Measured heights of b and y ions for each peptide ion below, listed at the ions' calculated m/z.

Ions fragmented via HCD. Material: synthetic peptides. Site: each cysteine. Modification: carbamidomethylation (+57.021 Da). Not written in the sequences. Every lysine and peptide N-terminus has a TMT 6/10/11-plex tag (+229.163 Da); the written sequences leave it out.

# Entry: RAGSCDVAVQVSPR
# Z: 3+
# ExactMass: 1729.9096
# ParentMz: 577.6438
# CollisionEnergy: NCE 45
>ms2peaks
175.119 Th, 12.00 (y1);
193.639 Th, 3.00 (b1(2+));
257.669 Th, 1.00 (b3(2+));
272.172 Th, 11.00 (y2);
301.185 Th, 2.00 (b4(2+));
359.204 Th, 9.00 (y3);
381.200 Th, 5.00 (b5(2+));
386.271 Th, 2.00 (b1);
438.713 Th, 100.00 (b6(2+));
458.272 Th, 11.00 (y4);
488.248 Th, 17.00 (b7(2+));
523.766 Th, 23.00 (b8(2+));
573.300 Th, 6.00 (b9(2+));
586.331 Th, 15.00 (y5);
601.362 Th, 2.00 (b4);
637.330 Th, 3.00 (b10(2+));
685.399 Th, 12.00 (y6);
756.436 Th, 14.00 (y7);
761.393 Th, 1.00 (b5);
855.505 Th, 6.00 (y8);
876.419 Th, 20.00 (b6);
970.532 Th, 2.00 (y9);
975.488 Th, 4.00 (b7);
1046.525 Th, 7.00 (b8);
1145.594 Th, 2.00 (b9)

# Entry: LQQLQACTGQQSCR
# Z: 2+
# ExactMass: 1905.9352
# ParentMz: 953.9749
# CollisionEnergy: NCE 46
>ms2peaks
175.119 Th, 37.01 (y1);
343.254 Th, 100.00 (b1);
422.182 Th, 14.00 (y3);
471.313 Th, 87.99 (b2);
550.240 Th, 6.00 (y4);
599.371 Th, 79.98 (b3);
678.299 Th, 2.00 (y5);
712.456 Th, 28.00 (b4);
735.320 Th, 10.00 (y6);
836.368 Th, 5.00 (y7);
840.514 Th, 21.00 (b5);
911.551 Th, 7.00 (b6);
996.399 Th, 3.00 (y8);
1067.436 Th, 4.00 (y9);
1071.582 Th, 2.00 (b7);
1195.494 Th, 3.00 (y10);
1308.578 Th, 2.00 (y11)

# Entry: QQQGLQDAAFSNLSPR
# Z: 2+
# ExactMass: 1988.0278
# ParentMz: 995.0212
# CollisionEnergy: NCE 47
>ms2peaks
175.119 Th, 38.99 (y1);
272.172 Th, 39.99 (y2);
358.229 Th, 100.00 (b1);
359.204 Th, 11.00 (y3);
472.288 Th, 10.00 (y4);
486.287 Th, 46.00 (b2);
539.270 Th, 2.00 (y10(2+));
614.346 Th, 30.00 (b3);
671.367 Th, 43.99 (b4);
673.363 Th, 6.00 (y6);
784.451 Th, 23.00 (b5);
820.431 Th, 2.00 (y7);
891.468 Th, 3.00 (y8);
912.510 Th, 5.00 (b6);
962.505 Th, 18.01 (y9);
1027.537 Th, 15.00 (b7);
1077.532 Th, 2.00 (y10);
1098.574 Th, 4.00 (b8);
1169.611 Th, 3.00 (b9)

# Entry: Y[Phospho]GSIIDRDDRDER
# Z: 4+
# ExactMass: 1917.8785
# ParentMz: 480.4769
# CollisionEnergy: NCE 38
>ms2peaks
175.119 Th, 22.00 (y1);
288.148 Th, 32.01 (y4(2+));
304.162 Th, 47.00 (y2);
321.153 Th, 14.00 (y7(3+));
345.662 Th, 100.00 (y5(2+));
359.495 Th, 5.00 (y8(3+));
397.190 Th, 4.00 (y9(3+));
403.175 Th, 5.00 (y6(2+));
419.188 Th, 8.00 (y3);
473.200 Th, 8.00 (b1);
481.226 Th, 14.00 (y7(2+));
500.906 Th, 4.00 (b10(3+));
530.221 Th, 22.00 (b2);
538.739 Th, 3.00 (y8(2+));
539.249 Th, 12.00 (b11(3+));
557.778 Th, 10.00 (b7(2+));
582.263 Th, 3.00 (b12(3+));
615.292 Th, 52.98 (b8(2+));
617.253 Th, 22.00 (b3);
672.805 Th, 6.00 (b9(2+));
730.337 Th, 14.00 (b4);
843.422 Th, 4.00 (b5);
958.448 Th, 5.00 (b6)

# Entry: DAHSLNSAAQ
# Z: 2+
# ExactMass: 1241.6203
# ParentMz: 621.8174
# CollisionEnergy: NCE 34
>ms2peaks
147.076 Th, 59.72 (y1);
218.114 Th, 27.78 (y2);
345.197 Th, 22.22 (b1);
377.208 Th, 20.84 (b5(2+));
416.234 Th, 12.50 (b2);
434.230 Th, 100.00 (b6(2+));
477.746 Th, 75.00 (b7(2+));
513.264 Th, 30.57 (b8(2+));
548.783 Th, 33.33 (b9(2+));
553.293 Th, 29.17 (b3);
640.325 Th, 29.17 (b4);
753.409 Th, 13.89 (b5);
867.452 Th, 11.11 (b6);
1025.521 Th, 8.33 (b8);
1096.558 Th, 8.33 (b9)

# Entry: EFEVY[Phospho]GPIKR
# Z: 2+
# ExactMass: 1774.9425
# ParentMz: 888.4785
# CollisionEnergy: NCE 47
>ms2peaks
175.119 Th, 49.00 (y1);
359.213 Th, 100.00 (b1);
506.281 Th, 47.00 (b2);
532.377 Th, 12.00 (y2);
635.324 Th, 85.01 (b3);
734.392 Th, 27.00 (b4);
742.514 Th, 8.00 (y4);
799.535 Th, 10.00 (y5);
977.422 Th, 5.00 (b5);
1034.443 Th, 6.00 (b6)

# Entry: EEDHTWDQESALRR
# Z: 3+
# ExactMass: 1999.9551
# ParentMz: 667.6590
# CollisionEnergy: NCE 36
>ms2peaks
175.119 Th, 87.50 (y1);
301.690 Th, 22.50 (y5(2+));
331.220 Th, 7.50 (y2);
359.213 Th, 7.50 (b1);
370.674 Th, 32.50 (b4(2+));
421.198 Th, 27.49 (b5(2+));
430.241 Th, 72.51 (y7(2+));
487.754 Th, 2.50 (y8(2+));
488.255 Th, 12.50 (b2);
571.751 Th, 22.50 (b7(2+));
580.794 Th, 10.00 (y9(2+));
602.373 Th, 10.00 (y5);
603.282 Th, 100.00 (b3);
631.318 Th, 20.00 (y10(2+));
699.847 Th, 64.99 (y11(2+));
731.416 Th, 5.00 (y6);
740.341 Th, 25.00 (b4);
757.361 Th, 5.00 (y12(2+));
821.882 Th, 12.50 (y13(2+));
841.389 Th, 10.00 (b5);
859.474 Th, 17.50 (y7);
913.929 Th, 22.50 (b13(2+));
974.501 Th, 7.50 (y8);
1142.495 Th, 22.50 (b7);
1160.581 Th, 5.00 (y9)